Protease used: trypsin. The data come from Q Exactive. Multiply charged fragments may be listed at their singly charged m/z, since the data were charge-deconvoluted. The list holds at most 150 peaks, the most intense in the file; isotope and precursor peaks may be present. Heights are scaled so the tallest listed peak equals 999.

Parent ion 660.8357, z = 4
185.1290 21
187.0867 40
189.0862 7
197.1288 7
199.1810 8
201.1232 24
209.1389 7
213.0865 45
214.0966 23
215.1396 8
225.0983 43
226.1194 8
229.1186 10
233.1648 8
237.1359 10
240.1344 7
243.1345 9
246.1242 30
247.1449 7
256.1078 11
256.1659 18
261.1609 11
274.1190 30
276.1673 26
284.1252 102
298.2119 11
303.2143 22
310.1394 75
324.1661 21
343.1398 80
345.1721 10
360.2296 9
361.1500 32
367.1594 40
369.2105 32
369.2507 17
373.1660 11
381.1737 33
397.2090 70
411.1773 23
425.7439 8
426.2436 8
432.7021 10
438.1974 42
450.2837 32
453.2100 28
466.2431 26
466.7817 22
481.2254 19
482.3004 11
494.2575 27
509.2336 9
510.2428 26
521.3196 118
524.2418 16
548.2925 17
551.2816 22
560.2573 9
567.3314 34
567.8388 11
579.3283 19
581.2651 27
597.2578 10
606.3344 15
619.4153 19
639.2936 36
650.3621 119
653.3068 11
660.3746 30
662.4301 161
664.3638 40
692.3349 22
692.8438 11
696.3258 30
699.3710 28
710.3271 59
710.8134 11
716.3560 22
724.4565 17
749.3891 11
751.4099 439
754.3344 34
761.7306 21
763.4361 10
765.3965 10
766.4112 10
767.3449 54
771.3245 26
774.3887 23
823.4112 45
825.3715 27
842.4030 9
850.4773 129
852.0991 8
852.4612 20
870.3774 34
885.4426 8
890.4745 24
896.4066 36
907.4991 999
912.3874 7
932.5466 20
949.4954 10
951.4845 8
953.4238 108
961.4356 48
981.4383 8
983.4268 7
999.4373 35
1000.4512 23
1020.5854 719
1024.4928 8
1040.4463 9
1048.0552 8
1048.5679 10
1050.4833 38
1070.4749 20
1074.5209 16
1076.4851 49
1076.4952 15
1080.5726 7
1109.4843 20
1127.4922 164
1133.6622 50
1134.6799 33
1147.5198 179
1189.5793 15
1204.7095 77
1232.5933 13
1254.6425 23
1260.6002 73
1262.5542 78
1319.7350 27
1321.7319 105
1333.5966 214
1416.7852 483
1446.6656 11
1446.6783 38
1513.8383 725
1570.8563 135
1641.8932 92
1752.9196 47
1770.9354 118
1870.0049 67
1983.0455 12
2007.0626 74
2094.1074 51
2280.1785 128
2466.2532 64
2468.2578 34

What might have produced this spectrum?
SSWWSHVEAGPPDAILGVTEAFKR
ID confidence: 99%

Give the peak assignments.
185.13 is internal AI | 201.12 is internal VT | 209.14 is internal HV-CO | 213.09 is internal PD | 225.10 is internal SH | 226.12 is internal AGP | 229.12 is internal VE | 237.14 is internal HV | 246.12 is internal SW-CO | 256.11 is internal SW-H2O | 261.16 is y4++ | 274.12 is internal SW | 284.13 is internal PDA | 298.21 is internal AIL | 303.21 is y2 | 310.14 is internal PPD | 324.17 is internal SHV | 343.14 is b3-H2O | 345.17 is internal WW-CO | 361.15 is b3 | 367.16 is internal GPPD | 373.17 is internal WW | 397.21 is internal PDAI | 411.18 is internal WSH | 425.74 is y7++ | 426.24 is y7++ M+1 | 450.28 is y3 | 453.21 is internal SHVE | 494.26 is internal PPDAI | 510.24 is internal WSHV | 521.32 is y4 | 567.33 is y10++ | 597.26 is internal WWSH | 650.36 is y5 | 751.41 is y6 | 754.33 is b14++ | 771.32 is b6 | 850.48 is y7 | 890.47 is y8-NH3 | 907.50 is y8 | 999.44 is b8 | 1020.59 is y9 | 1070.47 is b9 | 1109.48 is b10-H2O | 1127.49 is b10 | 1133.66 is y10 | 1204.71 is y11 | 1319.74 is y12 | 1416.79 is y13 | 1513.84 is y14 | 1570.86 is y15 | 1641.89 is y16 | 1752.92 is y17-H2O | 1770.94 is y17 | 1870.00 is y18 | 2007.06 is y19 | 2094.11 is y20 | 2280.18 is y21

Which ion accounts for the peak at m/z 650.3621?
m/z 650.3621 corresponds to y5, i.e. the last 5 residues (EAFKR), charge 1+.

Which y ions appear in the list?
y2, y3, y4, y5, y6, y7, y8, y9, y10, y11, y12, y13, y14, y15, y16, y17, y18, y19, y20 and y21.

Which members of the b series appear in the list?
b3, b6, b8, b9, b10 and b14.